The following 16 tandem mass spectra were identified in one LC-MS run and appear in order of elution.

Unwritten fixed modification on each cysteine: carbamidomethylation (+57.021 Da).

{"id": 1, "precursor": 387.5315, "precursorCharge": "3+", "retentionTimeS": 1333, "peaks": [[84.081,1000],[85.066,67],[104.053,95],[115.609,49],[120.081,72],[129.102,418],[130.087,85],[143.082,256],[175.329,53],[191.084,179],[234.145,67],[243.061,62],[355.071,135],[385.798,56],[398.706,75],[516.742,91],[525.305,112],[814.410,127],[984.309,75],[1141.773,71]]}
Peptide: KSMGTMKYSK
Probability correct: 90%
Matched peaks: y2 234.15 | y4 525.31 | y7 814.41 | y9++ 516.74 | y1-H2O 129.10 | y1-NH3 130.09 | y7-H2O++ 398.71 | imm(K-NH3) 84.08 | imm(M) 104.05

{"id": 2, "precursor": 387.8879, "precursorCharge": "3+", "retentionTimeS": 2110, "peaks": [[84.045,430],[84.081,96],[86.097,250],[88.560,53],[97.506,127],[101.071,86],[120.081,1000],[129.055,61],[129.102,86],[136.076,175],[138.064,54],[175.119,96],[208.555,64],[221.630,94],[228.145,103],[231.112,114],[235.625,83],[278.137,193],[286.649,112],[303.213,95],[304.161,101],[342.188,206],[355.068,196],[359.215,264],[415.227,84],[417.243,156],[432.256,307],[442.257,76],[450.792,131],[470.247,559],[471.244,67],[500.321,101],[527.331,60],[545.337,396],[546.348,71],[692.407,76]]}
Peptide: RANQFLERK
Probability correct: 99%
Matched peaks: y2 303.21 | y3 432.26 | y4 545.34 | y5 692.41 | b2 228.15 | b3 342.19 | b4 470.25 | b4++ 235.63 | y1-H2O 129.10 | y3-NH3 415.23 | y4-H2O 527.33 | imm(E-H2O) 84.05 | imm(K-NH3) 84.08 | imm(L/I) 86.10 | imm(Q) 101.07 | imm(F) 120.08

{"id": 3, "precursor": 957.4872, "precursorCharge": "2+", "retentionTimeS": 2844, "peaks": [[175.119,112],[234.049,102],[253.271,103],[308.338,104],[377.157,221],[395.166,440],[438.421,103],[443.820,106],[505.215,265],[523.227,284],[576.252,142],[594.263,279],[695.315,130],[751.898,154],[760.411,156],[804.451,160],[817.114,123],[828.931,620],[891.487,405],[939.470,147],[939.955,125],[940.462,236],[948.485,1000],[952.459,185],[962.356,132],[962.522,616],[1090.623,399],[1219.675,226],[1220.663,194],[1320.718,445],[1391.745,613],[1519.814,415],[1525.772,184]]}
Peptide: EQHQATEKASGLTATVSR
Probability correct: 99%
Matched peaks: y1 175.12 | y8 804.45 | y9 891.49 | y10 962.52 | y11 1090.62 | y12 1219.68 | y13 1320.72 | y14 1391.75 | y15 1519.81 | y15++ 760.41 | y16++ 828.93 | b3 395.17 | b4 523.23 | b5 594.26 | b6 695.32 | b8 952.46 | y15-NH3++ 751.90 | b3-H2O 377.16 | b4-H2O 505.22 | b5-H2O 576.25 | parent-H2O++ 948.49

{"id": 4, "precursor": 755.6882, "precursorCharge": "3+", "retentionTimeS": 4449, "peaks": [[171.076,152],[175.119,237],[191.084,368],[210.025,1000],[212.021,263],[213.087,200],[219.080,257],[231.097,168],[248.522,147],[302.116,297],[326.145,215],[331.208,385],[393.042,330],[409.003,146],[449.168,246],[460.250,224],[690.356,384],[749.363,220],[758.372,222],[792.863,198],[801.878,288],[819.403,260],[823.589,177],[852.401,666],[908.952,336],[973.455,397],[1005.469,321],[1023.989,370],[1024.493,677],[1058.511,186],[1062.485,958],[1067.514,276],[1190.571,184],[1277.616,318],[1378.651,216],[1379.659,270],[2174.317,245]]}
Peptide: MSTEITSHTSKGGEEMVEGVR
Probability correct: 99%
From protein: Uncharacterized protein (C3747_146g35, A0A2V2W7M5)
Residues: 449-469
Matched peaks: y1 175.12 | y3 331.21 | y4 460.25 | y6 690.36 | y7 819.40 | y9 1005.47 | y10 1062.49 | y11 1190.57 | y12 1277.62 | y13 1378.65 | y14++ 758.37 | y15++ 801.88 | y16++ 852.40 | y17++ 908.95 | y18++ 973.46 | y19++ 1023.99 | y20++ 1067.51 | b2 219.08 | b4 449.17 | y14-H2O++ 749.36 | y15-H2O++ 792.86 | y20-H2O++ 1058.51 | b3-H2O 302.12 | a2 191.08 | int. TE-H2O 213.09 | int. TE 231.10 | int. TSH 326.15 | y19++ 13C 1024.49 | y13 13C 1379.66

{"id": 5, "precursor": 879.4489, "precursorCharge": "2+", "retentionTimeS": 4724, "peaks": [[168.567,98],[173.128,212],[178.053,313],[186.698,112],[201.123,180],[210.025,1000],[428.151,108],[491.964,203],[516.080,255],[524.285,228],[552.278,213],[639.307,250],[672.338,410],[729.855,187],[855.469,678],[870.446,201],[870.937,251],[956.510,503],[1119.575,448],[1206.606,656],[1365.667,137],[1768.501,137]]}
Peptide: SIVDHSYTPTSGPLQR
Probability correct: 90%
Matched peaks: y8 855.47 | y9 956.51 | y10 1119.58 | y11 1206.61 | y12++ 672.34 | y13++ 729.86 | b2 201.12 | b5 552.28 | b6 639.31 | a2 173.13 | a5 524.29 | parent-H2O++ 870.45 | parent-NH3++ 870.94

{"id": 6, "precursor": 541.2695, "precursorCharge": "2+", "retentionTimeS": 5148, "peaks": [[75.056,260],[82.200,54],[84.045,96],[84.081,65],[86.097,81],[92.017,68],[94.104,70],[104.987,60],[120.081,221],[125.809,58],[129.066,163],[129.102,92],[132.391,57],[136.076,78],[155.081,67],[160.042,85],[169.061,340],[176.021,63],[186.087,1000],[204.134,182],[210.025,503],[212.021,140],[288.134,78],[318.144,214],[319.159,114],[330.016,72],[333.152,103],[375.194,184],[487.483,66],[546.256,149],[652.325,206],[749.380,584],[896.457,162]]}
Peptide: GQFPGYLDGK
Probability correct: 99%
Matched peaks: y2 204.13 | y3 319.16 | y6 652.33 | y7 749.38 | y7++ 375.19 | y8 896.46 | b2 186.09 | b3 333.15 | y1-H2O 129.10 | b2-NH3 169.06 | int. PG 155.08 | int. PGY 318.14 | int. PGYLD 546.26 | imm(Q-NH3) 84.05 | imm(K-NH3) 84.08 | imm(L/I) 86.10 | imm(F) 120.08 | imm(Y) 136.08

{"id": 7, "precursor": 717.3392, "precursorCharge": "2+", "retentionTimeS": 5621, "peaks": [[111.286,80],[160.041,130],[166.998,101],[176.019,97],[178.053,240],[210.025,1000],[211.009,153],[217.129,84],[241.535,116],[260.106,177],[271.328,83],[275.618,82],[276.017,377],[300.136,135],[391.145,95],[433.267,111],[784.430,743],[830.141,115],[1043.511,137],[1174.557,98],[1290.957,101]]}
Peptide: VCMCVPSGPLASR
Probability correct: 90%
Matched peaks: y8 784.43 | y11 1174.56 | b2 260.11 | b3 391.15

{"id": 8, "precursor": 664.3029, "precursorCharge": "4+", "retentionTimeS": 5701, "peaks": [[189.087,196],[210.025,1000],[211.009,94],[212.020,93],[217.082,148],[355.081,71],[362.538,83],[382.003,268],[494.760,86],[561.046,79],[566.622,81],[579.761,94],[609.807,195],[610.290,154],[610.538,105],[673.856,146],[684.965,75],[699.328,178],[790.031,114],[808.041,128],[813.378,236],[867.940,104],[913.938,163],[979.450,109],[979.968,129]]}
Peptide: SEANTGHMEGYMKTEAERLDATGR
Probability correct: 90%
Matched peaks: y9++ 494.76 | y11++ 609.81 | y12++ 673.86 | y15+++ 566.62 | y16++ 913.94 | y17++ 979.45 | y22+++ 813.38 | b2 217.08 | a2 189.09

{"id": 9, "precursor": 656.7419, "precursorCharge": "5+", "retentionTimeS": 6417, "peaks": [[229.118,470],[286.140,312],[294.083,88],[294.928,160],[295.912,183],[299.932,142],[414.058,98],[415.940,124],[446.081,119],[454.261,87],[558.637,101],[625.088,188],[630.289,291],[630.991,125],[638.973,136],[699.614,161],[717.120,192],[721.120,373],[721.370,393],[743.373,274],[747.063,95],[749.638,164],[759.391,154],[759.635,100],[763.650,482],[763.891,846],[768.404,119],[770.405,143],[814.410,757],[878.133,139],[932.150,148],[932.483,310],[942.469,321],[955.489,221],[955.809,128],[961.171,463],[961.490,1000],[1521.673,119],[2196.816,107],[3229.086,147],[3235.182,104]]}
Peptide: DLGLSYTRPLQENEKKQLSHQALYYER
Probability correct: 90%
Matched peaks: y4 630.29 | y5 743.37 | y6 814.41 | y7 942.47 | y12++ 768.40 | y22+++ 932.15 | b2 229.12 | b3 286.14 | y12-H2O++ 759.39 | y22+++ 13C 932.48

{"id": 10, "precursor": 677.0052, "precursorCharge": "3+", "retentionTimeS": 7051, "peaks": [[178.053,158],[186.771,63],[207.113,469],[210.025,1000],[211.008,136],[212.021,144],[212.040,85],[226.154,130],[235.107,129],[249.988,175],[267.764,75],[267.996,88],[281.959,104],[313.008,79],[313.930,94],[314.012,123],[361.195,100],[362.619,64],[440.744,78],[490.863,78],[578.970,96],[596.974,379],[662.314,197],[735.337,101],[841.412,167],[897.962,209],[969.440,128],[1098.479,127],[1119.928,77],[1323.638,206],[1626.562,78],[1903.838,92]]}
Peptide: SFLSTGLPKEAYTGSEWR
Probability correct: 90%
Matched peaks: y2 361.20 | y6 735.34 | y8 969.44 | y9 1098.48 | y11 1323.64 | y11++ 662.31 | y15++ 841.41 | y16++ 897.96 | b2 235.11 | a2 207.11

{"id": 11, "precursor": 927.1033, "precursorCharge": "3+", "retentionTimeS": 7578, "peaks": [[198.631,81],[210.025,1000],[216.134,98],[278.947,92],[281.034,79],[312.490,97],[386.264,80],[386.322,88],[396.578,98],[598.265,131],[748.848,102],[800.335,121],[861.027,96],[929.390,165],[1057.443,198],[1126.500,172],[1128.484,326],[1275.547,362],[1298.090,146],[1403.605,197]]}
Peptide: ALSKEMMSIQEKQFAQEAMYMER
Probability correct: 90%
Matched peaks: y4 598.27 | y6 800.34 | y7 929.39 | y8 1057.44 | y9 1128.48 | y10 1275.55 | y11 1403.61 | y21++ 1298.09 | int. SK 216.13

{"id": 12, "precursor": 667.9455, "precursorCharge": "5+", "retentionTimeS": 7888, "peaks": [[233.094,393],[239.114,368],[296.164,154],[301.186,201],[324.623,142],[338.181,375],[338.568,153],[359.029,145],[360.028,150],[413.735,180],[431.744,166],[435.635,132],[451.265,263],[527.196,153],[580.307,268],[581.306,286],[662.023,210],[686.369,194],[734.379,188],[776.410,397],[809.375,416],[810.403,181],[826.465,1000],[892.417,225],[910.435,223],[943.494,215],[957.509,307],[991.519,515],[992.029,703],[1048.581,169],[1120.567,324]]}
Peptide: THVLEDNTVTMIPKHELEKYMPDISIGPK
Probability correct: 90%
Matched peaks: y3 301.19 | y8 826.47 | y8++ 413.74 | y9 957.51 | y10 1120.57 | y17++ 991.52 | y20+++ 776.41 | b2 239.11 | b3 338.18 | b4 451.27 | b5 580.31 | b7 809.38 | b8 910.44 | b8-H2O 892.42 | int. TM 233.09 | int. PKHELE 734.38

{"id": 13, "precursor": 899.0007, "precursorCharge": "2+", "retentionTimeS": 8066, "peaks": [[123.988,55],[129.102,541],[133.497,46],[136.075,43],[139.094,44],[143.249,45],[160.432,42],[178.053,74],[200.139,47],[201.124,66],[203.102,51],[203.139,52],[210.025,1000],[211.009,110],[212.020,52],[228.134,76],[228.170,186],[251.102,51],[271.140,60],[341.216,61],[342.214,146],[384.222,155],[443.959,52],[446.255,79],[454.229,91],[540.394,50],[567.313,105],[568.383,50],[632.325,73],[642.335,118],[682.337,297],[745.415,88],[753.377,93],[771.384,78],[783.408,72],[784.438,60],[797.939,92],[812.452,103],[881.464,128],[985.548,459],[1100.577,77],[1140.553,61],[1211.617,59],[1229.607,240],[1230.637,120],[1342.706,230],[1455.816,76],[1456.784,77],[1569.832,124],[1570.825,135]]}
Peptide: VKNLIEDPARMVLDLA
Probability correct: 90%
Matched peaks: y2 203.14 | y9 985.55 | y10 1100.58 | y12 1342.71 | y14 1569.83 | b2 228.17 | b3 342.21 | b5 568.38 | b7 812.45 | b14++ 797.94 | y11-H2O 1211.62 | b8-H2O++ 446.26 | int. NLI 341.22 | y14 13C 1570.83

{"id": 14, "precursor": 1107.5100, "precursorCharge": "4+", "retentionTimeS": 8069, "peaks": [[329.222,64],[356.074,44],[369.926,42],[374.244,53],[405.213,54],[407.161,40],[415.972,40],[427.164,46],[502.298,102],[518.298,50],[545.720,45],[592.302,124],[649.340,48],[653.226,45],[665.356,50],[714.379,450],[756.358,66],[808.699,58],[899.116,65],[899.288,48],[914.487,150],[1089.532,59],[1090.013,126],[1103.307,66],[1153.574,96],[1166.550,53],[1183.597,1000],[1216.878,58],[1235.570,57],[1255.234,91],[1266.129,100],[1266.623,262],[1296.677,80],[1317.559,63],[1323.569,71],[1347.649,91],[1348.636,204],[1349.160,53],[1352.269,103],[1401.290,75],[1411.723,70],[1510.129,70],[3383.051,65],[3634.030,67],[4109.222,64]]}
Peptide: LLFSGFDDDDMACFVYPEHASDAGKEVNIPGDSLPDVQQK
Probability correct: 90%
Matched peaks: y4 502.30 | y6 714.38 | y8 914.49 | y11 1183.60 | y11++ 592.30 | y12 1296.68 | y24++ 1266.13 | y25++ 1347.65 | b3 374.24 | b5 518.30 | int. LFSG 405.21 | y24++ 13C 1266.62

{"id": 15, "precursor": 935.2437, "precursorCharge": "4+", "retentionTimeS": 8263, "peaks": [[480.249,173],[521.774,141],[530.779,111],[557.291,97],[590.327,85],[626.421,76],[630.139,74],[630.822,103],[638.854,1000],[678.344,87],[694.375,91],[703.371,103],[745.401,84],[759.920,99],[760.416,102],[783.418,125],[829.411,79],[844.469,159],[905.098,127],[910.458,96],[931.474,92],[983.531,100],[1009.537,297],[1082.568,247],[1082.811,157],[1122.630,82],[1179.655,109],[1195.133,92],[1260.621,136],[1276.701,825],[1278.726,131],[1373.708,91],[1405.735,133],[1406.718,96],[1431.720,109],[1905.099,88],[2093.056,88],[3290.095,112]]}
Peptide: ALSHAPPAVDTAELDSPFLSSLLEPPVTVALHDATR
Probability correct: 90%
Matched peaks: y7 783.42 | y9 983.53 | y11 1179.66 | y11++ 590.33 | y12 1276.70 | y12++ 638.85 | y13 1405.74 | y13++ 703.37 | y14++ 759.92 | b5 480.25 | b8 745.40 | b9 844.47 | b11++ 530.78 | b13 1260.62 | b13++ 630.82 | b14 1373.71 | b18++ 910.46 | y6-H2O 694.38 | b11-H2O++ 521.77 | b12-H2O++ 557.29 | b14-H2O++ 678.34 | y14++ 13C 760.42

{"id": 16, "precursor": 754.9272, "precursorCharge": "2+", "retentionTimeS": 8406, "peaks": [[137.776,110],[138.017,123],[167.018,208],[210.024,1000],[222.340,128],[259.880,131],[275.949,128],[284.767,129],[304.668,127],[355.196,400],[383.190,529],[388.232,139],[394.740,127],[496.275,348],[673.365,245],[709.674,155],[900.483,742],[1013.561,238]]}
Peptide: (-17.03)-QTGLLIGAVVADAAAR
Probability correct: 90%
Matched peaks: y4 388.23 | y7 673.37 | y10 900.48 | y11 1013.56 | b4 383.19 | b5 496.28 | a4 355.20

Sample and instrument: The study covers Leishmania tarentolae and Trypanosoma cruzi cruzi. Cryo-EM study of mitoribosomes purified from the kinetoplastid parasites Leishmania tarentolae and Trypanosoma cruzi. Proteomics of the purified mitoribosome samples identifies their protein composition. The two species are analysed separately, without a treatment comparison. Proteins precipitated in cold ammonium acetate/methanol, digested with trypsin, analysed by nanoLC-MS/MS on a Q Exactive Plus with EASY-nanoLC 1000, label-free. The protein sample was treated with trypsin for digestion.